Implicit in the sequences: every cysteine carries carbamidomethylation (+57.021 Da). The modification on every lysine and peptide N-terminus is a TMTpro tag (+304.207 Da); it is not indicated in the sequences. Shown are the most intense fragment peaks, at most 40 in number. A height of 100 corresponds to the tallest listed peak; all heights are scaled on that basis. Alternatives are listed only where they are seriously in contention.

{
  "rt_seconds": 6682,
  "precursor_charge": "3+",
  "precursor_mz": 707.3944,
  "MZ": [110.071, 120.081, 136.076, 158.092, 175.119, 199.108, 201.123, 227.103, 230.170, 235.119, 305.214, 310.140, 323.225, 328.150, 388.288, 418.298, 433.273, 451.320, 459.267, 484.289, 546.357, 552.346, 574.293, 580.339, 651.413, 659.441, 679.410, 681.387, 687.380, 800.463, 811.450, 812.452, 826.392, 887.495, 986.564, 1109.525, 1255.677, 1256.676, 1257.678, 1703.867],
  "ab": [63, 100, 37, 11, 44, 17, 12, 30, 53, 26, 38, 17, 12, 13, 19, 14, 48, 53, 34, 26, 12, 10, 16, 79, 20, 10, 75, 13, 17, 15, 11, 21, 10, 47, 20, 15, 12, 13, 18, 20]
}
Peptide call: QFVPETQVSLLDNGLR (prob. 99%)
Modifications: only the fixed ones
Intensity explained: 59%
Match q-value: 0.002
Observed mass: 2119.161 Da
Peaks accounted for:
y1: 175.119
y4: 459.267
y5: 574.293
y6: 687.380
y7: 800.463
y8: 887.495
y9: 986.564
b1: 433.273
b2: 580.339
b3: 679.410
y1-NH3: 158.092
a2: 552.346
a3: 651.413
int PE-CO: 199.108
int SL: 201.123
int PE: 227.103
int PET-H2O: 310.140
int PET: 328.150
imm. F: 120.081
tag ion: 305.214

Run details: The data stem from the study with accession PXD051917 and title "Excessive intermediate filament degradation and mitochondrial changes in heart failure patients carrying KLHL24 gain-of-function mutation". Species of origin: Homo sapiens. The enzyme used for digestion was trypsin. Measured on Orbitrap Exploris 480 (HCD).